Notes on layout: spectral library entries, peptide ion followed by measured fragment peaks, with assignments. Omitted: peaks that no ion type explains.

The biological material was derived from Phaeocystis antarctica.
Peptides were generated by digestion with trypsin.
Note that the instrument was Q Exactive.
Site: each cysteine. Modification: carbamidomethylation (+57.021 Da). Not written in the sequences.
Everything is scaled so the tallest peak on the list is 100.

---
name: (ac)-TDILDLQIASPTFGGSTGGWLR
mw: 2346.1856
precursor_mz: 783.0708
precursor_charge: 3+
MZ: [171.112, 175.118, 181.096, 185.127, 199.107, 199.180, 201.122, 202.081, 214.154, 227.176, 229.117, 241.080, 242.149, 259.091, 286.136, 342.201, 344.179, 357.175, 372.175, 470.260, 485.258, 531.299, 588.319, 600.282, 618.309, 689.373, 713.364, 776.403, 833.429, 890.444, 1037.515, 1235.610, 1322.643, 1393.682]
I: [9, 37, 8, 10, 10, 7, 46, 7, 9, 5, 26, 39, 24, 10, 7, 10, 40, 32, 100, 7, 36, 7, 24, 22, 7, 11, 24, 11, 27, 97, 43, 52, 32, 24]
annotation: ["int. PT-CO", "y1", "int. PT-H2O", "int. IA", "int. PT", "int. IL-CO", "int. DI-CO", "int. GGS", "int. LQ-CO", "int. IL", "int. DI", "b2-H2O", "int. LQ", "b2", "int. SPT", "int. DIL", "a3", "int. DLQ", "b3", "int. LDLQ", "b4", "y4", "y5", "b5", "y12²⁺", "y6", "b6", "y7", "y8", "y9", "y10", "y12", "y13", "y14"]
Confidence in the match: 0.99

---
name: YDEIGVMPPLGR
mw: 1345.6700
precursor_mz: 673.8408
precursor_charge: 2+
MZ: [102.055, 112.087, 129.102, 136.076, 157.097, 175.119, 232.141, 245.076, 251.102, 279.097, 358.162, 408.140, 415.183, 442.278, 522.302, 539.330, 653.344, 670.370, 769.442, 826.459, 939.542]
I: [9, 7, 18, 67, 6, 27, 8, 26, 33, 77, 8, 54, 7, 9, 20, 88, 6, 51, 18, 100, 18]
annotation: ["imm. E", "imm. R-NH3", "int. GV-CO", "imm. Y", "int. GV", "y1", "y2", "int. DE", "a2", "b2", "int. DEI", "b3", "int. DEIG", "y4", "y5-NH3", "y5", "y6-NH3", "y6", "y7", "y8", "y9"]
Confidence in the match: 0.99

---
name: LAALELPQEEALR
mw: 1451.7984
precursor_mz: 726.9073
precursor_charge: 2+
MZ: [101.071, 102.055, 157.133, 158.092, 175.119, 183.149, 185.128, 211.143, 215.138, 226.119, 243.133, 256.165, 314.170, 341.255, 355.160, 356.218, 369.249, 421.720, 427.253, 470.296, 488.284, 498.292, 842.434, 955.517, 1084.564, 1197.648, 1268.672]
I: [11, 14, 39, 8, 29, 8, 67, 15, 19, 15, 25, 44, 10, 7, 4, 8, 4, 9, 8, 4, 4, 11, 100, 27, 23, 9, 4]
annotation: ["imm. Q", "imm. E", "a2", "y1-NH3", "y1", "int. LP-CO", "b2", "int. LP", "int. LE-CO", "int. PQ", "int. LE", "b3", "int. ALE", "a4", "int. PQE", "int. LEL", "b4", "y7²⁺", "int. ALEL", "a5", "y4", "b5", "y7", "y8", "y9", "y10", "y11"]
Confidence in the match: 0.99